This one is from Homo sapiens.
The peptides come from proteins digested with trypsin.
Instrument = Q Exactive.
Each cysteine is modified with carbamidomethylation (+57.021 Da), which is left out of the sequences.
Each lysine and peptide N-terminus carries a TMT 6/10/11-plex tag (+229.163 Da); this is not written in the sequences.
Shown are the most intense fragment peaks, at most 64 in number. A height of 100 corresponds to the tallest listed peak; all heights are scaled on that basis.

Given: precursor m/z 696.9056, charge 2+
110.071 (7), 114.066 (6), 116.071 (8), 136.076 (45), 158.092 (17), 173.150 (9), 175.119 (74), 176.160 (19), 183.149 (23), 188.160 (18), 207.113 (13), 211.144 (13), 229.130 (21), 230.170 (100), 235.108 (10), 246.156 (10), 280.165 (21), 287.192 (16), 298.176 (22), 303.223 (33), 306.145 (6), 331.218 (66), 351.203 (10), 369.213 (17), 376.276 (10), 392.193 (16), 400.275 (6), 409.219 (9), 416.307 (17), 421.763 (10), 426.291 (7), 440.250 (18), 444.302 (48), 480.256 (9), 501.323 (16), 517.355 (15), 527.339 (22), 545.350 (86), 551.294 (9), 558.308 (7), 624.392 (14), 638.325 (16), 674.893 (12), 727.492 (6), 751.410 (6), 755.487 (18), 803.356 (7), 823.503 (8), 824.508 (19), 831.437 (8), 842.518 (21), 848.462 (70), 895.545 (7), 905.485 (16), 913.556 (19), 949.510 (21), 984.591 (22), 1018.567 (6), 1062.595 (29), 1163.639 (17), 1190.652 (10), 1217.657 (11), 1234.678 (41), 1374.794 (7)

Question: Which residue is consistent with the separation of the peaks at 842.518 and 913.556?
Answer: The distance between the peaks is 71.038, which fits the residue mass of alanine (A), 71.037.

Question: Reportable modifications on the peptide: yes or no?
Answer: No modifications to list.

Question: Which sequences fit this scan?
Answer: TLTPISAAYAR
Estimated probability: 99%
Alternative assignments: none close

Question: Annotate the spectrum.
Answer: 136.076 is imm(Y), 158.092 is y1-NH3, 175.119 is y1, 183.149 is internal-PI-CO, 207.113 is internal-AY-CO, 211.144 is internal-PI, 229.130 is y2-NH3, 230.170 is whole tag, 235.108 is internal-AY, 246.156 is y2, 280.165 is internal-PIS-H2O, 298.176 is internal-PIS, 303.223 is a1, 306.145 is internal-AAY, 331.218 is b1, 369.213 is internal-PISA, 392.193 is y3-NH3, 409.219 is y3, 416.307 is a2, 426.291 is b2-H2O, 440.250 is internal-PISAA, 444.302 is b2, 480.256 is y4, 517.355 is a3, 527.339 is b3-H2O, 545.350 is b3, 551.294 is y5, 624.392 is b4-H2O, 638.325 is y6, 727.492 is a5, 751.410 is y7, 755.487 is b5, 824.508 is b6-H2O, 831.437 is y8-NH3, 842.518 is b6, 848.462 is y8, 895.545 is b7-H2O, 913.556 is b7, 949.510 is y9, 984.591 is b8, 1062.595 is y10

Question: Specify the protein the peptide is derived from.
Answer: Bifunctional purine biosynthesis protein ATIC (ATIC, P31939), residues 295 to 305.